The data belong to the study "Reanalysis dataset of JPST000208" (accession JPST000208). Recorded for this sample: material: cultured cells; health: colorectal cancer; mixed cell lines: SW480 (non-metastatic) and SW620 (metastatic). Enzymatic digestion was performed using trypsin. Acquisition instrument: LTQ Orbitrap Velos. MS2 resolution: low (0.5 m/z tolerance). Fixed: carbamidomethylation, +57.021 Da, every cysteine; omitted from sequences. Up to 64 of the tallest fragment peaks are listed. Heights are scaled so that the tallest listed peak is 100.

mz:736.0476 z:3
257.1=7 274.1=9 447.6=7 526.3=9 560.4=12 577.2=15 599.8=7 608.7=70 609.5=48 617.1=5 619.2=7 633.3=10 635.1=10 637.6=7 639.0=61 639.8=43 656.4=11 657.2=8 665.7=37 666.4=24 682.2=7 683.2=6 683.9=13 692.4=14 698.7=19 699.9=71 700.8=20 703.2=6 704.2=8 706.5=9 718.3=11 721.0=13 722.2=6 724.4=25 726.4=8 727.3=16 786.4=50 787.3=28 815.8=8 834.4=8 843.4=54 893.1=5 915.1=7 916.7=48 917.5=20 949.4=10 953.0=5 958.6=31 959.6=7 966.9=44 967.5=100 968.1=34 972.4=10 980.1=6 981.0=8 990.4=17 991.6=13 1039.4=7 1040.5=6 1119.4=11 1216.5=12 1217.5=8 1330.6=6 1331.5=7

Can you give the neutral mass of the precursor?
2205.121 Da. Working: subtract the proton mass 1.00728 from the m/z, then multiply by 3.

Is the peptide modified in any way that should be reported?
No, none.

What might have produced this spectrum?
LCTFILKNPPENSDSGTGKK
Assignment confidence: very strong
Also possible: -

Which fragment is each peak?
577.2 [y_6] | 692.4 [y_7] | 1119.4 [y_11] | 560.4 [y_11^2] | 1216.5 [y_12] | 608.7 [y_12^2] | 1330.6 [y_13] | 665.7 [y_13^2] | 786.4 [y_15^2] | 843.4 [y_16^2] | 916.7 [y_17^2] | 967.5 [y_18^2] | 698.7 [y_19^3] | 274.1 [b_2] | 635.1 [b_5] | 990.4 [b_8] | 815.8 [b_14^2] | 599.8 [y_12-H2O^2] | 721.0 [y_14-H2O^2] | 617.1 [b_5-H2O] | 972.4 [b_8-H2O] | 991.6 [b_8 M+1] | 1217.5 [y_12 M+1]